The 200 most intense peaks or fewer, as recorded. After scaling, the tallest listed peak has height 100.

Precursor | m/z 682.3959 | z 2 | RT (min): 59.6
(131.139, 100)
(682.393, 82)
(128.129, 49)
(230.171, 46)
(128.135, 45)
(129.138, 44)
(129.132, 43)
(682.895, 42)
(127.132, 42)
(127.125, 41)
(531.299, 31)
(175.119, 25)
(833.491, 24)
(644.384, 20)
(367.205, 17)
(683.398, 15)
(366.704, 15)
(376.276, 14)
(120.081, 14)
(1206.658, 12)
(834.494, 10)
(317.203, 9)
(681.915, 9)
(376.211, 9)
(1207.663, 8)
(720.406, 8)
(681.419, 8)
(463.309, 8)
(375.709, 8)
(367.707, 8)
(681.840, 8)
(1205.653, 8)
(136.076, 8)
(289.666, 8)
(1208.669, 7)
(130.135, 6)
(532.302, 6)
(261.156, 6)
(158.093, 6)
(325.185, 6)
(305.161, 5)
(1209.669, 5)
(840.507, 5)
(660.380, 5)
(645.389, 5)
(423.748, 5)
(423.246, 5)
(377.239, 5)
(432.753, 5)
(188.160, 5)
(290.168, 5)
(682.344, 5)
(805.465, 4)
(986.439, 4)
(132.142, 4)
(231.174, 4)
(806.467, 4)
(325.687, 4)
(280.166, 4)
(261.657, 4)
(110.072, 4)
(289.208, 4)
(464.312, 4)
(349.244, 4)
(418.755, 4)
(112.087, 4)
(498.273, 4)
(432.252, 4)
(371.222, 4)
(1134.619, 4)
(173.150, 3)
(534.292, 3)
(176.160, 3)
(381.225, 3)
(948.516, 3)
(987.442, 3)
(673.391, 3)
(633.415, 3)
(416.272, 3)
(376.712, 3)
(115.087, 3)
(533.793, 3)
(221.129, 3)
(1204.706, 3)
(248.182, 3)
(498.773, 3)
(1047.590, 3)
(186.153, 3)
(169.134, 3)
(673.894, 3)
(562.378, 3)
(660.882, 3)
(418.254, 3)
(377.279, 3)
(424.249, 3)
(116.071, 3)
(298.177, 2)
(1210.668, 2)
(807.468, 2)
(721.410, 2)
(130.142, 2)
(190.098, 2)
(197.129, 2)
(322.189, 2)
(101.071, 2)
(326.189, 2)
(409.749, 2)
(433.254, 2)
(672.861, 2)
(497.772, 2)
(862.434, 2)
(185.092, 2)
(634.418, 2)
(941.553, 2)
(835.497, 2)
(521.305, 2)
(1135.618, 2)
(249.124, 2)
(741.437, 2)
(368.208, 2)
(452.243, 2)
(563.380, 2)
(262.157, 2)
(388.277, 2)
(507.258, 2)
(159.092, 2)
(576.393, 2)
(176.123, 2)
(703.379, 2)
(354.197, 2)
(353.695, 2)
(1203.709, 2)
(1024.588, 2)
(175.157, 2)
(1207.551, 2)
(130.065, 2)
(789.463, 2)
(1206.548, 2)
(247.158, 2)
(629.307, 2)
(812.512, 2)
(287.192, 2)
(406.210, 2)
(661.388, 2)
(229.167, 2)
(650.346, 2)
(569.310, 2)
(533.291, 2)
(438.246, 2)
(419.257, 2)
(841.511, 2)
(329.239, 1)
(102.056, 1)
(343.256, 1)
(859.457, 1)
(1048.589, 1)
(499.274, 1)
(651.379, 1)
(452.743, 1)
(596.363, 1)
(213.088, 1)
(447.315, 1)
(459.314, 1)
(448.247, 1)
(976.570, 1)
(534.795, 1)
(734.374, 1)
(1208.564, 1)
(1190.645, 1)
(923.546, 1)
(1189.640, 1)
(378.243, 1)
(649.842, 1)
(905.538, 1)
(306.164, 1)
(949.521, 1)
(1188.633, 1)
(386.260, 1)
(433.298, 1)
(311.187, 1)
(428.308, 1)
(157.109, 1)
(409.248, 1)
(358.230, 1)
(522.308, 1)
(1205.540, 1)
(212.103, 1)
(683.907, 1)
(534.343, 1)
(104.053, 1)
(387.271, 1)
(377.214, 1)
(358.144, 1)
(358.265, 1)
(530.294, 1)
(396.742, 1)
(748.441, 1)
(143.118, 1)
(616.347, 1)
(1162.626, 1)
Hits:
#1 [+229.1629]-SVDLPVTTFR	99%
Molecular formula: C59[13C]4H103N14[15N]O18
Monoisotopic mass: 1362.7710 Da
Matched intensity: 64%
Bonds covered: 9 of 9
Source protein: NADH dehydrogenase [ubiquinone] 1 beta subcomplex subunit 10 (NDUFB10, I3KKS0)
Location: 40-49
Measured neutral mass: 1362.777 Da
Cleavage: one end was not made by the enzyme
Matched peaks: Imm-R-17 (112.09), Imm-F (120.08), reporter ion (127.13), reporter ion (127.13), reporter ion (128.13), reporter ion (128.14), reporter ion (129.13), reporter ion (129.14), reporter ion (130.14), reporter ion (130.14), reporter ion (131.14), reporter ion M+1 (132.14), y1-18 (157.11), y1-17 (158.09), y1 (175.12), y1 M+1 (176.12), intact tag (230.17), intact tag M+1 (231.17), internal PVT-18 (280.17), a1 (289.21), internal PVT (298.18), y2-17 (305.16), y2-17 M+1 (306.16), b1 (317.20), y2 (322.19), a2 (388.28), y3-17 (406.21), b2 (416.27), y4-17 (507.26), b3 (531.30), b3 M+1 (532.30), b4 (644.38), b4 M+1 (645.39), prec-18^2 (673.39), prec-18^2 M+1 (673.89), prec^2 (682.39), prec^2 M+1 (682.90), prec^2 M+2 (683.40), y6-17 (703.38), y6 (720.41), y6 M+1 (721.41), b5 (741.44), a6 (812.51), y7 (833.49), y7 M+1 (834.49), y7 M+2 (835.50), b6 (840.51), b6 M+1 (841.51), b7-18 (923.55), b7 (941.55), y8 (948.52), y8 M+1 (949.52), b8-18 (1024.59), y9 (1047.59), y9 M+1 (1048.59)

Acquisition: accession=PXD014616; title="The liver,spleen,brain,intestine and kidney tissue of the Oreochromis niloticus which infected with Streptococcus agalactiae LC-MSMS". organism=Oreochromis niloticus niloticus. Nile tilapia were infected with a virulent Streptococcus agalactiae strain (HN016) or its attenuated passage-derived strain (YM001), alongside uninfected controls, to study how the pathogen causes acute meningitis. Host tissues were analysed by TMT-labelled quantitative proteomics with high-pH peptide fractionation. Recorded for this sample: fraction: 5. Protease for the digest: trypsin. The instrument in this experiment was Q Exactive; ions were fragmented by HCD.